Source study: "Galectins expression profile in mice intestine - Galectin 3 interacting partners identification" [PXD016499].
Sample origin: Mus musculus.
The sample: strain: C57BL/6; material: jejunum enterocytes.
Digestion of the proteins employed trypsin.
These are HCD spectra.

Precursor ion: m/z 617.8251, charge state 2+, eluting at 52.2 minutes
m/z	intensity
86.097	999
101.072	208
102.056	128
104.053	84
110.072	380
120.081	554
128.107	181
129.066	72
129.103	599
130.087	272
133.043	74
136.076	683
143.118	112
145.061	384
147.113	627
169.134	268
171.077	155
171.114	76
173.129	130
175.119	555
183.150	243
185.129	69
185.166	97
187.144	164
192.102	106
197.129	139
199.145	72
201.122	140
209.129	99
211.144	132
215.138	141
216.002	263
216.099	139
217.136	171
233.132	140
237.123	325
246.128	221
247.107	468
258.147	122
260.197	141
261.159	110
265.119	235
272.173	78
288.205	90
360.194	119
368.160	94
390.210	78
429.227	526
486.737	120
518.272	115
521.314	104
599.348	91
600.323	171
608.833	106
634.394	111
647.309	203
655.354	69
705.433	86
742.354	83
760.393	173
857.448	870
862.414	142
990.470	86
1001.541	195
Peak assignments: 175.119 [y1], 518.272 [y4], 647.309 [y5], 760.393 [y6], 857.448 [y7], 429.227 [y7²⁺], 265.119 [b2], 247.107 [b2-H2O], 360.194 [b3-H2O], 237.123 [a2], 86.097 [imm L/I], 101.072 [imm Q], 102.056 [imm E], 136.076 [imm Y]
Interpretation: YTLPLETQNR
ID confidence: 98%
Mods: none; Formula: C54H87N15O18; Precursor mass error: +0.2 ppm; Intensity explained: 40%; Protein match: TOM1-like protein 1 (Tom1l1, Q923U0); Location: 109-118; Taxon: Mus musculus